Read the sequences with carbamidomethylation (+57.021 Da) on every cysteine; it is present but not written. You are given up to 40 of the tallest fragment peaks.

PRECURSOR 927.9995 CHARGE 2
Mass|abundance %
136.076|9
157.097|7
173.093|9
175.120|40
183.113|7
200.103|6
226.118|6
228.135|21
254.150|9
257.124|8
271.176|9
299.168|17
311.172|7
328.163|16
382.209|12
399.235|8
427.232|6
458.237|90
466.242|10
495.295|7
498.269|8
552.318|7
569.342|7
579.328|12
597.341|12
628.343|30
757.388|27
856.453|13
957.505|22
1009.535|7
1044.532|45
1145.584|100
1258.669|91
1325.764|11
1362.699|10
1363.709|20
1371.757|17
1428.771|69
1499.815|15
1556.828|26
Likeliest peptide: VGAAGAGLLTSTVEGIPADR (prob. 99%)
Precursor mass error: -0.1 ppm; Intensity explained: 83%; Bonds covered: 15 of 19; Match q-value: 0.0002; From protein: Aminoglycoside 3'-phosphotransferase (neo2, A0ABY3ZEH4); Location: 78-97; Organism: Streptomyces rimosus; Observed mass: 1853.984 Da; Residues whose order the peaks leave open: V1-G2, G15-I16, P17-D19
Peak labels: 175.12 (y1+), 458.24 (y4+), 628.34 (y6+), 757.39 (y7+), 856.45 (y8+), 957.51 (y9+), 1044.53 (y10+), 1145.58 (y11+), 1258.67 (y12+), 1371.76 (y13+), 1428.77 (y14+), 1499.82 (y15+), 1556.83 (y16+), 157.10 (b2+), 228.14 (b3+), 299.17 (b4+), 427.23 (b6+), 597.34 (b8+), 466.24 (b7-H2O+), 579.33 (b8-H2O+), 271.18 (a4+), 399.24 (a6+), 569.34 (a8+), 200.10 (internal-GAA), 257.12 (internal-GAAG)

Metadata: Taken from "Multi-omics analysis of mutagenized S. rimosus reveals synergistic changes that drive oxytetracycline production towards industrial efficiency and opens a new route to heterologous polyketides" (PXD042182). The material is from Streptomyces rimosus subsp. rimosus. Recorded for this sample: material: cells. The digestion used trypsin. Spectrometer: Q Exactive HF. Where isotope peaks gave a fragment's charge, it was converted to its singly charged m/z.